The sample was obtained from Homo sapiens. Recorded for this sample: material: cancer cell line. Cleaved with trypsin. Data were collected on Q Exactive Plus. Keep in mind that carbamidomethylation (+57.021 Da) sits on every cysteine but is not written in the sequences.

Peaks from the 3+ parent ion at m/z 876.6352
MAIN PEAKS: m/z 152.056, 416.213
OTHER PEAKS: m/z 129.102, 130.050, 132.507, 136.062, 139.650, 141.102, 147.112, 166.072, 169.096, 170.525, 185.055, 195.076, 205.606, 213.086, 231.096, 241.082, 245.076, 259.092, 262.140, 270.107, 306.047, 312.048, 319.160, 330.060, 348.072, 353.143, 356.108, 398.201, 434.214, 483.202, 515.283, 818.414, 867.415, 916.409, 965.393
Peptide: EEDEPEERS[+79.9663]GDET[+79.9663]PGS[+79.9663]EVPGDK
Reliability: leaning, 70%
Other contenders: -
Annotated peaks: 129.102 [y1-H2O]; 147.112 [y1]; 231.096 [a2]; 241.082 [b2-H2O]; 245.076 [internal-ED]; 259.092 [b2]; 262.140 [y2]; 270.107 [internal-PGD]; 319.160 [y3]; 356.108 [b3-H2O]; 398.201 [y4-H2O]; 416.213 [y4]; 434.214 [y9-H3PO4²⁺]; 483.202 [y9²⁺]; 515.283 [y5]; 867.415 [y9-H3PO4]; 965.393 [y9]